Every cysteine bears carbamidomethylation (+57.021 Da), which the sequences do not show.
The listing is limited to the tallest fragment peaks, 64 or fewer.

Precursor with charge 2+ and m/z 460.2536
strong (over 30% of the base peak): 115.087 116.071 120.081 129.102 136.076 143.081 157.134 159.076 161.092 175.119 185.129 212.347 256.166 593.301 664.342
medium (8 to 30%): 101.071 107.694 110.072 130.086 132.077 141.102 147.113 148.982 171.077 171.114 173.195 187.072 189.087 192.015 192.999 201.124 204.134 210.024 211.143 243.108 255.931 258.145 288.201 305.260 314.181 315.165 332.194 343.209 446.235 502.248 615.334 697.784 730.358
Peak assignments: 147.113 y1 +K | 204.134 y2 +G | 332.194 y3 +Q | 446.235 y4 +N | 593.301 y5 +F | 664.342 y6 +A | 143.081 b2 +AA | 256.166 b3 +I | 129.102 y1-H2O | 130.086 y1-NH3 | 314.181 y3-H2O | 315.165 y3-NH3 | 115.087 a2 | 101.071 imm. Q | 120.081 imm. F
Sequences that fit:
  AAIAFNQGK 99%
Elemental formula: C41H66N12O12; Monoisotopic mass: 918.4923 Da; Error: +0.4 ppm; Intensity explained: 42%; Source protein: DUF1801 domain-containing protein (H16_B0886, Q0K2U6); Location: 112-120; Taxon: Cupriavidus necator; Residues the ladder does not order: none

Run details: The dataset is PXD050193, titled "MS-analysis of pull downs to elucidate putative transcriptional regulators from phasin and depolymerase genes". The sample comes from Cupriavidus necator H16. Sample details: strain: Re2058/pCB113 (derived from H16); material: promoter pull-down eluate from crude protein extract; medium: mineral salts medium with canola oil and urea; treatment: promoter DNA pull-down. For digestion, trypsin was used. Source instrument: Q Exactive HF. The software merged each recognised isotope cluster into one peak at charge 1.